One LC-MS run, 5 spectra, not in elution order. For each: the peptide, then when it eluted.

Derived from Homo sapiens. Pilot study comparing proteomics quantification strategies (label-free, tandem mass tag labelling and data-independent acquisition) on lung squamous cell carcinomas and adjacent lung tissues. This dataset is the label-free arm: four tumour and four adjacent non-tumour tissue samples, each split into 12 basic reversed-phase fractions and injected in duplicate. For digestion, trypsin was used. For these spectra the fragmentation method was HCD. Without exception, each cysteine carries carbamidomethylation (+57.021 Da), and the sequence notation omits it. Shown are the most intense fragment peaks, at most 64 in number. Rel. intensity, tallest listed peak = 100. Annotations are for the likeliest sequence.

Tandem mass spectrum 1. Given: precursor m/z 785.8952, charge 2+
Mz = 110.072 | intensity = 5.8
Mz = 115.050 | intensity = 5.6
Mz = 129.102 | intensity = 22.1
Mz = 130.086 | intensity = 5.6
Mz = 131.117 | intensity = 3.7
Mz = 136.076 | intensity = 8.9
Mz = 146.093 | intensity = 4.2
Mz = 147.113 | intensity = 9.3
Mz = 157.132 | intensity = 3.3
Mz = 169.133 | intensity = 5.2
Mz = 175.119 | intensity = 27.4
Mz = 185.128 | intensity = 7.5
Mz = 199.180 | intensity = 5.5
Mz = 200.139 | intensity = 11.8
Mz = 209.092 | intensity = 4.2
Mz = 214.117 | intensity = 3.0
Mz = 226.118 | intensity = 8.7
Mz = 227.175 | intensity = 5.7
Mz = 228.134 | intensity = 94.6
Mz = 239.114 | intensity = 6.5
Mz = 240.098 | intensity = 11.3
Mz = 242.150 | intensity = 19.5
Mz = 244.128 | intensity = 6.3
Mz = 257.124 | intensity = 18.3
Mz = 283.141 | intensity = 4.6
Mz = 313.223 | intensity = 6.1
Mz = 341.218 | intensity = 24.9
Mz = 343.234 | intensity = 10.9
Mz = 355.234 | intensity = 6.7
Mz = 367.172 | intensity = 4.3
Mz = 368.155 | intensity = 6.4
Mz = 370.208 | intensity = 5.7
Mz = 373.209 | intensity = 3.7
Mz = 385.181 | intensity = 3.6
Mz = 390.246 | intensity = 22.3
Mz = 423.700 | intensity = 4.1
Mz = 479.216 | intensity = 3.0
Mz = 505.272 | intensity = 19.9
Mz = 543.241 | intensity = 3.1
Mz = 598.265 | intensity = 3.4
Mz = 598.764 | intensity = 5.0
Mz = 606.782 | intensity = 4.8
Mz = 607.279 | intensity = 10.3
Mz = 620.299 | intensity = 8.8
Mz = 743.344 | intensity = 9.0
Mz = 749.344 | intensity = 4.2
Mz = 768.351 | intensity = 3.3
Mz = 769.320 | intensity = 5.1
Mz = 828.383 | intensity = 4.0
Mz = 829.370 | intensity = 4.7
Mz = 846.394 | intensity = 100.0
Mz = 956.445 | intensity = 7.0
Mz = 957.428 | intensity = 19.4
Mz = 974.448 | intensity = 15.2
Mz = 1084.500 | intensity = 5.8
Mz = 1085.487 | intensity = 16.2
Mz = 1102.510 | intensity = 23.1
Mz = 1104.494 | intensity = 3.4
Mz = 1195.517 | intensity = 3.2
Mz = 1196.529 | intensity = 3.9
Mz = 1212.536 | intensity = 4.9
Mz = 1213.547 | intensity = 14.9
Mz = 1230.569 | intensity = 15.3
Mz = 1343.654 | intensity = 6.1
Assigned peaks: 115.050: b1; 175.119: y1; 199.180: internal LL-CO; 200.139: a2; 226.118: internal QP; 227.175: internal LL; 228.134: b2; 242.150: internal LQ; 257.124: internal QQ; 313.223: a3; 341.218: b3; 355.234: internal LLQ; 370.208: internal LQQ; 385.181: internal QQQ; 390.246: y3; 423.700: y7++; 479.216: y8-NH3++; 505.272: y4; 543.241: y9-NH3++; 606.782: y10-H2O++; 607.279: y10-NH3++; 620.299: y5; 749.344: y6; 828.383: y7-H2O; 829.370: y7-NH3; 846.394: y7; 956.445: y8-H2O; 957.428: y8-NH3; 974.448: y8; 1084.500: y9-H2O; 1085.487: y9-NH3; 1102.510: y9; 1213.547: y10-NH3; 1230.569: y10; 1343.654: y11
Peptide: [Carbamyl]-ALLQQQPEDDSKR
Estimated confidence: almost certain, 99%
RT: 22.1 min

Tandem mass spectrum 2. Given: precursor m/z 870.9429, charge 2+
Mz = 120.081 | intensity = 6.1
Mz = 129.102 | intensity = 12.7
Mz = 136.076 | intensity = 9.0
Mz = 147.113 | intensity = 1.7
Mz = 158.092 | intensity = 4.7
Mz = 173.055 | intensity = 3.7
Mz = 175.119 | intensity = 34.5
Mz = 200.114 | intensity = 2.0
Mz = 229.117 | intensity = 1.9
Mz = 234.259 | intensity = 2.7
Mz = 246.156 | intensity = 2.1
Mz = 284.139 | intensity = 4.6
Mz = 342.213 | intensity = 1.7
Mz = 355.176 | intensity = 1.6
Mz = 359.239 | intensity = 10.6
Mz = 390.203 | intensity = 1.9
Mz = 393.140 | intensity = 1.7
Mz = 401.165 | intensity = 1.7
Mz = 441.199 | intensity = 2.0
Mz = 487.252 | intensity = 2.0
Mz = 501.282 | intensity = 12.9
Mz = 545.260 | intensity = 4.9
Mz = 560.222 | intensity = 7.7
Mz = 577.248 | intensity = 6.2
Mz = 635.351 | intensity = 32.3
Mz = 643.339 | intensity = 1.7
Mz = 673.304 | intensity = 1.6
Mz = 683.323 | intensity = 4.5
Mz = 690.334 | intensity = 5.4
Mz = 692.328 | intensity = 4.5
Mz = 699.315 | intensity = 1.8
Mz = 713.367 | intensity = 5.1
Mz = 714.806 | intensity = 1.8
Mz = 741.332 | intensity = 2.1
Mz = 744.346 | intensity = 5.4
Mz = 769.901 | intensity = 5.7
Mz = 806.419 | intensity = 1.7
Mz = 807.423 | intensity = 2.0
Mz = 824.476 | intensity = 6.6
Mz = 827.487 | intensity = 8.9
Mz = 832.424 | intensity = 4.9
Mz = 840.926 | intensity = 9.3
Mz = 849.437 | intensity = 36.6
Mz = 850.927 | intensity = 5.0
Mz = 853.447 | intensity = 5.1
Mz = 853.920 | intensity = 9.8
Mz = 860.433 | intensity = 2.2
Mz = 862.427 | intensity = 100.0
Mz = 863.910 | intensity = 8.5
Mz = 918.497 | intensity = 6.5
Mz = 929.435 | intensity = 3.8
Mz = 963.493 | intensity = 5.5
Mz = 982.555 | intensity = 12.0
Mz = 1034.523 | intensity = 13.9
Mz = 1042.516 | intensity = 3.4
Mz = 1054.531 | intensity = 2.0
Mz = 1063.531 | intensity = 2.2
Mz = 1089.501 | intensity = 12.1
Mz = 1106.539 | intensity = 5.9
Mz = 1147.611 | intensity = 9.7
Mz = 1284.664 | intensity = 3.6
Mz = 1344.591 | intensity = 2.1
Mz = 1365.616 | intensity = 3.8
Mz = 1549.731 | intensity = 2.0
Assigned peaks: 120.081: imm F; 158.092: y1-NH3; 175.119: y1; 200.114: b1; 246.156: y2; 342.213: y3-NH3; 359.239: y3; 390.203: internal FEL; 487.252: b9-H2O++; 545.260: b10-NH3++; 577.248: b5-NH3; 635.351: y5; 690.334: b6-NH3; 860.433: b8-NH3; 862.427: prec-NH3++; 963.493: y8; 1034.523: y9; 1089.501: b10-NH3; 1106.539: b10; 1147.611: y10; 1284.664: y11; 1365.616: b12-NH3; 1549.731: b14-NH3
Peptide: [Carbamyl]-RGEAHLAVNDFELAR
Estimated confidence: almost certain, 99%
RT: 28.6 min

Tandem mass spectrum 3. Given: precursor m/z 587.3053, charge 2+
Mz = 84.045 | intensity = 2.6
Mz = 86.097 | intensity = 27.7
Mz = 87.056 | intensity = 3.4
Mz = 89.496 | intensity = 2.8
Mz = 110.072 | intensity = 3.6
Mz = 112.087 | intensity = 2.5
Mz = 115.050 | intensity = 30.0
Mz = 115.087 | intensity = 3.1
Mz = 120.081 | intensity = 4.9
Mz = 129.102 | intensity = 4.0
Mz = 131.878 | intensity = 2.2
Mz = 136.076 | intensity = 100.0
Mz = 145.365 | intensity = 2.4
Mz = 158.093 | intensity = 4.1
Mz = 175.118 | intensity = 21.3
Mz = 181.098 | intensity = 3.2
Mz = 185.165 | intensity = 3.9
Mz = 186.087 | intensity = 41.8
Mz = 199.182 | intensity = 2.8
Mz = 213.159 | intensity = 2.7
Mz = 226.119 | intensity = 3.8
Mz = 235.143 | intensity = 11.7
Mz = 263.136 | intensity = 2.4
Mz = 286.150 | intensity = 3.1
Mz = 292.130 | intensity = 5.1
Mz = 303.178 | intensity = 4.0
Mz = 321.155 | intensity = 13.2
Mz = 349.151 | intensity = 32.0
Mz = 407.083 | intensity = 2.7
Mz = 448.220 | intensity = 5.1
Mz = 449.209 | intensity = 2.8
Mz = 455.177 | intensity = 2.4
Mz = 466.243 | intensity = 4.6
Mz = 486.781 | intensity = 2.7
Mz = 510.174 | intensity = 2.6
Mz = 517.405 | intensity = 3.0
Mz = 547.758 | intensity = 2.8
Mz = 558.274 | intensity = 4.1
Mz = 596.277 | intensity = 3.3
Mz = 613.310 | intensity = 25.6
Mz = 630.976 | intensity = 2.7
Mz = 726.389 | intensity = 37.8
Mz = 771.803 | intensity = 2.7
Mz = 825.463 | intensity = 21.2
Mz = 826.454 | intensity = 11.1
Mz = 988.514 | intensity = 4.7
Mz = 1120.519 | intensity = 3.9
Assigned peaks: 84.045: imm Q-NH3; 86.097: imm L/I; 87.056: a1; 112.087: imm R-NH3; 115.050: b1; 120.081: imm F; 136.076: imm Y; 158.093: a2; 175.118: y1; 185.165: internal VL-CO; 186.087: b2; 213.159: internal VL; 286.150: y2-NH3; 292.130: internal YQ; 303.178: y2; 321.155: a3; 349.151: b3; 448.220: b4; 466.243: y3; 596.277: y4-NH3; 613.310: y4; 726.389: y5; 825.463: y6
Peptide: [Carbamyl]-AAYVLFYQR
Estimated confidence: almost certain, 99%
RT: 61.1 min

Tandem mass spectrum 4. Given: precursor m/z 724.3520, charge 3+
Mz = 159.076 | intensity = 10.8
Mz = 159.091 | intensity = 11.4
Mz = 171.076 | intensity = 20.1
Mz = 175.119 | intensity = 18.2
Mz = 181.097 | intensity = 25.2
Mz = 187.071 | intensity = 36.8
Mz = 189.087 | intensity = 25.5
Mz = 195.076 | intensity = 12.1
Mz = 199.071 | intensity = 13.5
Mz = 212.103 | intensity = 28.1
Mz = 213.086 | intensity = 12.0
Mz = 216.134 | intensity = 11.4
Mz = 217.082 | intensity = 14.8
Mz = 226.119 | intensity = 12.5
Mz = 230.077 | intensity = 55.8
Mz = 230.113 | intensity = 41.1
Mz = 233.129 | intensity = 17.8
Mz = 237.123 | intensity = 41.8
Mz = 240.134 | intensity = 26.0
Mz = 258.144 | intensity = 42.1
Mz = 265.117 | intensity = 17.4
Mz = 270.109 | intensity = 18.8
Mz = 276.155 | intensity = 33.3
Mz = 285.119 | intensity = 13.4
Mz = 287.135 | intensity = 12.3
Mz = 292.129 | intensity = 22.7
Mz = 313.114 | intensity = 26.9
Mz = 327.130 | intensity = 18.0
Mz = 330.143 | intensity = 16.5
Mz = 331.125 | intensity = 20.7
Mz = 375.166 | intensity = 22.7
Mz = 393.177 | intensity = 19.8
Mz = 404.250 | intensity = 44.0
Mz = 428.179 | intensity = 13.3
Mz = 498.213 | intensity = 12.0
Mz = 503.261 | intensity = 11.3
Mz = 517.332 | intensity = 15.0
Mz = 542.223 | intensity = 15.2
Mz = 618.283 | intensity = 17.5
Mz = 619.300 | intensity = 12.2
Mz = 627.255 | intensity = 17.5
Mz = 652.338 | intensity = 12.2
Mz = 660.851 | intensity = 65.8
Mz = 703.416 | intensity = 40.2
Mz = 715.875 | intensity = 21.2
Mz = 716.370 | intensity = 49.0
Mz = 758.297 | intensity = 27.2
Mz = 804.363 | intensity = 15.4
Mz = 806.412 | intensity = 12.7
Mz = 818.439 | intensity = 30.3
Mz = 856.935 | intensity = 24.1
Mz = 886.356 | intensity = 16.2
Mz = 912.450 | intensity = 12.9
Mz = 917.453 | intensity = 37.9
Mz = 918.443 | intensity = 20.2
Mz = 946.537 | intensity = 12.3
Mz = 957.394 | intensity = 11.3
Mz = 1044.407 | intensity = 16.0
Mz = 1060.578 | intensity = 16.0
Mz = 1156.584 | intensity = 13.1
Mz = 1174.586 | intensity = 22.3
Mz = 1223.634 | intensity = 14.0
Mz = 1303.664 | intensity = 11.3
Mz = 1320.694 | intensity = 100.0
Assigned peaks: 159.091: imm W; 189.087: internal DT-CO; 199.071: internal DT-H2O; 212.103: internal TQ-H2O; 217.082: internal DT; 226.119: internal QP; 230.077: b2; 230.113: internal TQ; 237.123: internal TY-CO; 258.144: y2-H2O; 265.117: internal TY; 276.155: y2; 292.129: internal YQ; 313.114: b3-H2O; 331.125: b3; 375.166: internal PYN; 393.177: internal QTY; 404.250: y3; 503.261: internal PYNK; 517.332: y4; 542.223: b5-H2O; 652.338: y10-NH3++; 660.851: y10++; 703.416: y5; 715.875: y11-H2O++; 716.370: y11-NH3++; 804.363: internal PYNKDW; 806.412: y12++; 818.439: y6; 856.935: y13++; 912.450: y14-NH3++; 946.537: y7; 1060.578: y8; 1223.634: y9; 1303.664: y10-NH3; 1320.694: y10
Peptide: [Carbamyl]-ADTQTYQPYNKDWIKEK
Estimated confidence: almost certain, 99%
RT: 25.0 min

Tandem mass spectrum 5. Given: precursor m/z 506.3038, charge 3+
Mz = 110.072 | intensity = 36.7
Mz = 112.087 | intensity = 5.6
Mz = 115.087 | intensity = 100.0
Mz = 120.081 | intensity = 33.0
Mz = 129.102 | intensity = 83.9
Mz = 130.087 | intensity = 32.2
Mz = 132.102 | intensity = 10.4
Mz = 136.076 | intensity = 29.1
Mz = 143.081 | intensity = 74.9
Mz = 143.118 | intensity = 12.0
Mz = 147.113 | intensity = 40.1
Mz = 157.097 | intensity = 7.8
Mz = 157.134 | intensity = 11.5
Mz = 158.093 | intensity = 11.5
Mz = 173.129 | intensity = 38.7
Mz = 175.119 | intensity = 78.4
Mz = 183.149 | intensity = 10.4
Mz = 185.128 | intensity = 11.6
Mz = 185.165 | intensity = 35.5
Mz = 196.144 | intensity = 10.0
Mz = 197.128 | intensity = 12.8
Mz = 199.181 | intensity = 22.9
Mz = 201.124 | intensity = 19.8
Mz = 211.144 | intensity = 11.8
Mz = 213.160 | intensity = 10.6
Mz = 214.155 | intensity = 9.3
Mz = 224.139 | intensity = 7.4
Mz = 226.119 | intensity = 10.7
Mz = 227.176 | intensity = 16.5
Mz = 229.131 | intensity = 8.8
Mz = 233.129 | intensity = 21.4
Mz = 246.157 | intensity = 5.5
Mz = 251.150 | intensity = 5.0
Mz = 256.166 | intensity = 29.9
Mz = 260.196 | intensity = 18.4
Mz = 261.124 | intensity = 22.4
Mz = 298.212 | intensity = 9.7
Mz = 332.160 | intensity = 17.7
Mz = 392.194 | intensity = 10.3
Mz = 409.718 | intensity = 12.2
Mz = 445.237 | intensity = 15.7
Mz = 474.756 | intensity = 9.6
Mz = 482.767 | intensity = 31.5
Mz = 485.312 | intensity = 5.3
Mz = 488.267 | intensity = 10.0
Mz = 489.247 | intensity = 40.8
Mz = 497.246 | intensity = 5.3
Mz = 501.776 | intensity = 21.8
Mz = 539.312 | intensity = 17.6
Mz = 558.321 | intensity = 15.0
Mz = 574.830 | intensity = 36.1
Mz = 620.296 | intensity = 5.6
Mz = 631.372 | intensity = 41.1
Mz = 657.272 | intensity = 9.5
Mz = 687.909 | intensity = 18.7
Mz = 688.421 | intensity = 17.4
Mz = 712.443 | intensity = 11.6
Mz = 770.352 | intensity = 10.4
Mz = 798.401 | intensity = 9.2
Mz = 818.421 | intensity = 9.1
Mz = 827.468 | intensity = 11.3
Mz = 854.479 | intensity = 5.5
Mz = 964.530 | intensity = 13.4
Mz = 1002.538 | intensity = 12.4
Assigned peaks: 110.072: imm H; 112.087: imm R-NH3; 115.087: a1; 129.102: y1-H2O; 130.087: y1-NH3; 143.081: b1; 147.113: y1; 256.166: b2; 260.196: y2; 298.212: internal LLA; 482.767: y8++; 485.312: y4; 539.312: y9++; 574.830: y10++; 631.372: y11++; 687.909: y12++; 712.443: y6; 827.468: y7; 964.530: y8
Peptide: [Carbamyl]-VLLALHDRAPQLK
Estimated confidence: almost certain, 99%
RT: 38.1 min